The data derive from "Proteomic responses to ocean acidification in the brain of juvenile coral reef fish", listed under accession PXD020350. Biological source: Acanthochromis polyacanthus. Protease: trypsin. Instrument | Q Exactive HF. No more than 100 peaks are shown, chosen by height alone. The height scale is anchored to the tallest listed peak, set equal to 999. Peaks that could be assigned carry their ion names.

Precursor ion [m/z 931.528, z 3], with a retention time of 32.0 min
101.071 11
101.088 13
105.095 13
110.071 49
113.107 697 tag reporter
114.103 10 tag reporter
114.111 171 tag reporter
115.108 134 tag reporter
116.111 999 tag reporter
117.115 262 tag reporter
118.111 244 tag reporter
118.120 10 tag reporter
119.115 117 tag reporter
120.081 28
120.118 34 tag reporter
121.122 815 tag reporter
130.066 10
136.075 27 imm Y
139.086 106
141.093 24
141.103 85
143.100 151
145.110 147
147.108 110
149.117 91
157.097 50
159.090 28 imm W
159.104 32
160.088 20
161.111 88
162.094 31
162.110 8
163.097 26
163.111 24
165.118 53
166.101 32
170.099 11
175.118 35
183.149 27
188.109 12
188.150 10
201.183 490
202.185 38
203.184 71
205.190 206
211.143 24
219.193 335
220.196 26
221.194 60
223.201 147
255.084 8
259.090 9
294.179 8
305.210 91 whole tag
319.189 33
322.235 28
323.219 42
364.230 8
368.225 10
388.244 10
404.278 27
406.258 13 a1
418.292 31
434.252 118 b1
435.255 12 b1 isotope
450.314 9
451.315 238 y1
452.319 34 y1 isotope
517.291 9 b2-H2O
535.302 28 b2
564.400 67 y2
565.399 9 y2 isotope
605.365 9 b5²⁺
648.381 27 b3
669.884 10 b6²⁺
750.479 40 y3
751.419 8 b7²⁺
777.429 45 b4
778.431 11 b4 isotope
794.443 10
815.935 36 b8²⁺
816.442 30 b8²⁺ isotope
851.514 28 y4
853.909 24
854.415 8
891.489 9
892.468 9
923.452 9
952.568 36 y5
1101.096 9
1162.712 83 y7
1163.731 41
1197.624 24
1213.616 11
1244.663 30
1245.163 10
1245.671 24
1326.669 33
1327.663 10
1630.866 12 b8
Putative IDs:
1) [iTRAQ8plex]-ETLEK[iTRAQ8plex]EYEPLTTWLK[iTRAQ8plex] (prob. 99%)
Elemental formula: C108[13C]21H206N27[15N]3O37; Explained intensity: 59%; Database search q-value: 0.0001; From protein: Endoplasmin (A0A3Q1HP72); Taxon: Acanthochromis polyacanthus; Neutral mass: 2791.562 Da; Order taken from the database: P9-L10